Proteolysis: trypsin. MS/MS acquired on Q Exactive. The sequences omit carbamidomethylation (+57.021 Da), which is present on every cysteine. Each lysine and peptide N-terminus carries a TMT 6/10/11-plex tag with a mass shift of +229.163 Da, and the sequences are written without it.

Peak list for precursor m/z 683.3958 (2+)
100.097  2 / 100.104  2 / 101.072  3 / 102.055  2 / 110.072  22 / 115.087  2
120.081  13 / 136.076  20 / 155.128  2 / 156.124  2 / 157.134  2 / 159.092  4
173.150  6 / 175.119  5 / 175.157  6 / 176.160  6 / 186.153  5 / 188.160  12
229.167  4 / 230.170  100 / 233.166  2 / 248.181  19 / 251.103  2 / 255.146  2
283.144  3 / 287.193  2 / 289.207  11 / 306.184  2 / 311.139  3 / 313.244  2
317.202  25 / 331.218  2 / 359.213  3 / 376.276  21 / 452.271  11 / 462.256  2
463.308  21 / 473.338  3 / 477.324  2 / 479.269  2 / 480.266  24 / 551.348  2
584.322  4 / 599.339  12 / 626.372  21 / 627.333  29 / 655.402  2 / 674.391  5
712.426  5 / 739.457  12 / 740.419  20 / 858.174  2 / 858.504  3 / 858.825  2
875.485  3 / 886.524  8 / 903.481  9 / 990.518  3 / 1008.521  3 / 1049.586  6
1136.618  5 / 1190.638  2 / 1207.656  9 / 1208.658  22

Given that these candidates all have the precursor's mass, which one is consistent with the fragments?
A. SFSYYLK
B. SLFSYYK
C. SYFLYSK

C
Counting the matched b and y ions gives 4 for A, 4 for B and 12 for C.

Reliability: firm
Peak labels: 376.28 -> y1, 463.31 -> y2, 626.37 -> y3, 739.46 -> y4, 886.52 -> y5, 1049.59 -> y6, 317.20 -> b1, 480.27 -> b2, 627.33 -> b3, 740.42 -> b4, 903.48 -> b5, 990.52 -> b6, 462.26 -> b2-H2O, 289.21 -> a1, 452.27 -> a2, 599.34 -> a3, 712.43 -> a4, 875.49 -> a5, 674.39 -> prec-H2O++, 251.10 -> internal-YS, 283.14 -> internal-YF-CO, 311.14 -> internal-YF, 120.08 -> immonium F, 136.08 -> immonium Y, 230.17 -> whole tag